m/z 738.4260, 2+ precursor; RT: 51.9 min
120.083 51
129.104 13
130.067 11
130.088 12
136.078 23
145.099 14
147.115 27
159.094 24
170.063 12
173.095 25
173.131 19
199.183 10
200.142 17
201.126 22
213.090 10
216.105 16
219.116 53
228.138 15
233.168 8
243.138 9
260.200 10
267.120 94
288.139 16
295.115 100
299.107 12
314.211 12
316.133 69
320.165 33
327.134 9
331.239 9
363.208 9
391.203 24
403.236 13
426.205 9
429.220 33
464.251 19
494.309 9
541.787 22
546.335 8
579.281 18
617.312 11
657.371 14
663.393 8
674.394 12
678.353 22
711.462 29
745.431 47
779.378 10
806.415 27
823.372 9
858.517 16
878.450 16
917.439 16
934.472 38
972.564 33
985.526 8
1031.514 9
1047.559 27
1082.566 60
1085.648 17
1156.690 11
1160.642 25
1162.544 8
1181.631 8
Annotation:
  147.12 y1
  260.20 y2
  331.24 y3
  546.34 y5
  674.39 y6
  745.43 y7
  858.52 y8
  972.56 y9
  1085.65 y10
  1156.69 y11
  173.10 b2
  320.17 b3
  391.20 b4
  129.10 y1-H2O
  130.09 y1-NH3
  314.21 y3-NH3
  657.37 y6-NH3
  145.10 a2
  363.21 a4
  120.08 imm(F)
Proposed sequence: TAFALNIAQNTAIK
Confidence: near certain
Also possible: none close
Mods: none; Precursor error: +15.6 ppm; Matched intensity: 28%; Cleavages seen: 11 of 13; From protein: Replicative DNA helicase (dnaC, A0A1D2LGJ3); Protein positions: 215-228; Protein's organism: Brochothrix thermosphacta; Order taken from the database: T1-A2, N10-T11

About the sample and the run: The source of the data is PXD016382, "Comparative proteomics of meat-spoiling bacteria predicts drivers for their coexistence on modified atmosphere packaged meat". Sample conditions: material: bacterial cells; medium: meat simulation medium; time: exponential growth phase. Protease used: trypsin. Mass spectrometer: Q Exactive HF-X. Fragmentation method: HCD.